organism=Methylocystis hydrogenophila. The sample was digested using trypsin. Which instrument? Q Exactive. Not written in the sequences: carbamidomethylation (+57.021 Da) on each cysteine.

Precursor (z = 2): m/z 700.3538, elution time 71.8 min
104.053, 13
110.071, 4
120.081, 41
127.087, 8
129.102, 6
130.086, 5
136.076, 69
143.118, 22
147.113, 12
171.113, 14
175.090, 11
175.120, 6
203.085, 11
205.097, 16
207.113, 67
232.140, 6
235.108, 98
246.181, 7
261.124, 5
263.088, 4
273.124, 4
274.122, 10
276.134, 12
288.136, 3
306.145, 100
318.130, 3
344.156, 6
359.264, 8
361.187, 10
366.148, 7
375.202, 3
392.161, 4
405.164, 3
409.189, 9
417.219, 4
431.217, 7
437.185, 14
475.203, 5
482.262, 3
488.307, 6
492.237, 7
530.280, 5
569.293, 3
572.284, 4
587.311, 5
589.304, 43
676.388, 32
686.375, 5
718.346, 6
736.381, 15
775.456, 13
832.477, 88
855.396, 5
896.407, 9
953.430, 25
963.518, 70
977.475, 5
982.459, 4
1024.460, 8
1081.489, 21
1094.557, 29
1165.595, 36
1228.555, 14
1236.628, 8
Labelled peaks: {"147.113": "y1", "246.181": "y2", "359.264": "y3", "488.307": "y4", "676.388": "y6", "775.456": "y7", "832.477": "y8", "963.518": "y9", "482.262": "y9++", "1094.557": "y10", "1165.595": "y11", "1236.628": "y12", "235.108": "b2", "306.145": "b3", "437.185": "b4", "129.102": "y1-H2O", "130.086": "y1-NH3", "288.136": "b3-H2O", "207.113": "a2", "409.189": "a4", "175.090": "internal AM-CO", "203.085": "internal AM", "263.088": "internal MM", "274.122": "internal AAM", "318.130": "internal STE", "405.164": "internal AAMM", "104.053": "imm(M)", "136.076": "imm(Y)"}
Peptide: YAAMMGVSTELVK
Match confidence: secure, 99%
Alternative assignments: none
Mods: none
Molecular formula: C61H102N14O19S2
Bond coverage: 11 of 12
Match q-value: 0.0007
Neutral mass: 1398.693 Da
Residues whose order the peaks leave open: S8-T9